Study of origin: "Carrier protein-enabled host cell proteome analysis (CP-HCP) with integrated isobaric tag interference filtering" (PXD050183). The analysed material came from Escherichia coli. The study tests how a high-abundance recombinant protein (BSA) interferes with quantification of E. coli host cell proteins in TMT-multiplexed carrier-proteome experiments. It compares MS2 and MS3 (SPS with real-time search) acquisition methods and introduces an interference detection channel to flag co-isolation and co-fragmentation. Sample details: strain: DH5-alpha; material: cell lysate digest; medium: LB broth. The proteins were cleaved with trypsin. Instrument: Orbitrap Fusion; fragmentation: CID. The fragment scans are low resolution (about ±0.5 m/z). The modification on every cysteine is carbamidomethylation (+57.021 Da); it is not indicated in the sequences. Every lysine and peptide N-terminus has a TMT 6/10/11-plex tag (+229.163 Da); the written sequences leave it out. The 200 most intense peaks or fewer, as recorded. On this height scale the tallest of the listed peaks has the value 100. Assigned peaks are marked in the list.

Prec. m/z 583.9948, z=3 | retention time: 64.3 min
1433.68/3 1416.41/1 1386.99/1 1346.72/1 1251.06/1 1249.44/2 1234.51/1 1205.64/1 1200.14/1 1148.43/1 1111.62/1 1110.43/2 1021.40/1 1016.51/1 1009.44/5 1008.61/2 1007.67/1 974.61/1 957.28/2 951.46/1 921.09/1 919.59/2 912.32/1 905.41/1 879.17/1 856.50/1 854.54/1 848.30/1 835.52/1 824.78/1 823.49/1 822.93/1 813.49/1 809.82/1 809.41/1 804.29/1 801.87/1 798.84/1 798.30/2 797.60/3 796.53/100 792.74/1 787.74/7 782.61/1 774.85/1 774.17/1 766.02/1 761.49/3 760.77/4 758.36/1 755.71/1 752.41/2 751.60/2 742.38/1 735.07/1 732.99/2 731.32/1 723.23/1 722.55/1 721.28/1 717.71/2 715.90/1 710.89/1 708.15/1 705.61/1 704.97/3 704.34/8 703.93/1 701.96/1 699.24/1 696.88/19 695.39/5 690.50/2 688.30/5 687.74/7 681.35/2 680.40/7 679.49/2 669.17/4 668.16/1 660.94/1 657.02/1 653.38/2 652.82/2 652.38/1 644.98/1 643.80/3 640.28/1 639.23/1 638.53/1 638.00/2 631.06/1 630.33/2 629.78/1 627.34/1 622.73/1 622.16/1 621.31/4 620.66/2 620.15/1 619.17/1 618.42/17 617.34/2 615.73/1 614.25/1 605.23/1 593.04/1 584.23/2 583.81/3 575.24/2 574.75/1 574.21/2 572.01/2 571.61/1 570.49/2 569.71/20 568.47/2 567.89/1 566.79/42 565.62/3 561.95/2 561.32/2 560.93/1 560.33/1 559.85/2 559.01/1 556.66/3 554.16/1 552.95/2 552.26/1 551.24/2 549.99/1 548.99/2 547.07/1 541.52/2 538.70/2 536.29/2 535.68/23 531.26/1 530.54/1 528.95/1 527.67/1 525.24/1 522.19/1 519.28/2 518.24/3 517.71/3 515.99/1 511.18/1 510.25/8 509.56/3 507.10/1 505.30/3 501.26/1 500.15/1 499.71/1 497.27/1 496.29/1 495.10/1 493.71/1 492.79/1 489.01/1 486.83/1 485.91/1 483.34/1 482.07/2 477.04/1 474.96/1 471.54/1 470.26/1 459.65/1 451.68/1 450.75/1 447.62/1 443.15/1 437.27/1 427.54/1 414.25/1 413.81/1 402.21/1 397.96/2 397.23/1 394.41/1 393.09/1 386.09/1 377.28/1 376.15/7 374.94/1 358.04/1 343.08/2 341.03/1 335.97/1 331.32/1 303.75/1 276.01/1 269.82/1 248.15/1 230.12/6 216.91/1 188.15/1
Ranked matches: unknown
Precursor neutral mass: 1748.963 Da